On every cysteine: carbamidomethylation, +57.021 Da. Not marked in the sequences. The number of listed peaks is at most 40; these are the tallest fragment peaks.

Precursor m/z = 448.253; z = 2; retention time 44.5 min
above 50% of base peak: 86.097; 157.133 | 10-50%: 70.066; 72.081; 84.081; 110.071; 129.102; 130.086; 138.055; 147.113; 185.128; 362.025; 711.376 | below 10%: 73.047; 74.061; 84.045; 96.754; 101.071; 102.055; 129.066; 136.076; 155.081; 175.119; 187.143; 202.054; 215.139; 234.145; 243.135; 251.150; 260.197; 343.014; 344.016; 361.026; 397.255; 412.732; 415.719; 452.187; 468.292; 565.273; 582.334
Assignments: 86.097 (Imm-L/I) | 157.133 (a2) | 129.102 (y1-H2O) | 185.128 (b2) | 84.081 (Imm-K-NH3) | 147.113 (y1) | 711.376 (y6) | 110.071 (Imm-H) | 130.086 (y1-NH3) | 84.045 (Imm-E-H2O) | 412.732 (y7++) | 102.055 (Imm-E) | 582.334 (y5) | 260.197 (y2) | 397.255 (y3) | 215.139 (internal LE-CO) | 452.187 (internal ENAH) | 468.292 (y4) | 251.150 (internal HL) | 243.135 (internal LE)
Rank 1: ALENAHLK, probability 0.99
Calculated monoisotopic mass: 894.4923 Da; Intensity explained: 75%; Bonds covered: 7 of 7; Stretches of unproven order: none

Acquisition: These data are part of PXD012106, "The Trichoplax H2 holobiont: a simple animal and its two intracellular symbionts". In terms of species, the sample is from Trichoplax sp. H2. The sample: material: whole animals. Enzyme: trypsin. Acquisition: HCD on Q Exactive.